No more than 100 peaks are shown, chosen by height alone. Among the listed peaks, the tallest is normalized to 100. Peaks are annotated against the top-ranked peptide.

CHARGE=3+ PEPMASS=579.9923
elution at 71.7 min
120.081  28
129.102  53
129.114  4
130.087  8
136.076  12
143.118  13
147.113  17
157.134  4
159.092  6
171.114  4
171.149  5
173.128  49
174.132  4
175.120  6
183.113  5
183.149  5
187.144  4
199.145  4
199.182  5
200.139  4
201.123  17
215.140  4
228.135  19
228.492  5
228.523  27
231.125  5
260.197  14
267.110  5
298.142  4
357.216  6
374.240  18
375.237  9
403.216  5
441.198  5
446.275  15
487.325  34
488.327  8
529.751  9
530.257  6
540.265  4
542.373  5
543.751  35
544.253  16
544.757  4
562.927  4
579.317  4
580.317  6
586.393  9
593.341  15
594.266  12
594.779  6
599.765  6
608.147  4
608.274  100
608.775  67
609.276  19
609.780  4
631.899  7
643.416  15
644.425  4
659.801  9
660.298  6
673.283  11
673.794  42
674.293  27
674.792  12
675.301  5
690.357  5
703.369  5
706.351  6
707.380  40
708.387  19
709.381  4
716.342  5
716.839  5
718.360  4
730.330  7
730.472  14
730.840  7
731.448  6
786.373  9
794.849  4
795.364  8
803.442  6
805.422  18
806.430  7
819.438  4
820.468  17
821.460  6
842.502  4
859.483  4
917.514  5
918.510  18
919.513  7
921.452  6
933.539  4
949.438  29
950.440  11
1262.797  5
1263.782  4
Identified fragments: y1 +R = 175.120, y3 +SL = 375.237, y4 +A = 446.275, y5 +F = 593.341, y6 +N = 707.380, y7 +I = 820.468, y8 +L = 933.539, b6 = 706.351, b7 +V = 805.422, b7^2 = 403.216, b8 +L = 918.510, y6-NH3 = 690.357, y7-NH3 = 803.442, immonium F = 120.081, immonium R = 129.114, y6 M+1 = 708.387, b7 M+1 = 806.430, b8 M+1 = 919.513
Interpretation: KHPEVDVLINFASLR
Conf.: secure, 99%
Other contenders: none in contention
Mods: none
Theoretical neutral mass: 1736.9574 Da
Precursor error: -1.3 ppm
Explained intensity: 19%
Backbone bonds with an ion: 8 of 14
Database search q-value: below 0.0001
Protein's organism: Homo sapiens
Order taken from the database: K1-D6, S13-L14
Another precursor seems to contribute: TREGNDLYHEMIESGVINLK (4+), giving y1 = 147.113, y2 = 260.197, y3 = 374.240, y4 = 487.325, y5 = 586.393, y6 = 643.416, b7 = 786.373, b8 = 949.438

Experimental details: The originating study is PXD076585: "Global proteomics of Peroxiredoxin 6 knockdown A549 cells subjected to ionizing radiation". The sample derives from Homo sapiens. Sample conditions: strain: A549; material: cells. Proteolysis was carried out with trypsin. Spectra were acquired by HCD fragmentation; the instrument was Orbitrap Exploris 480.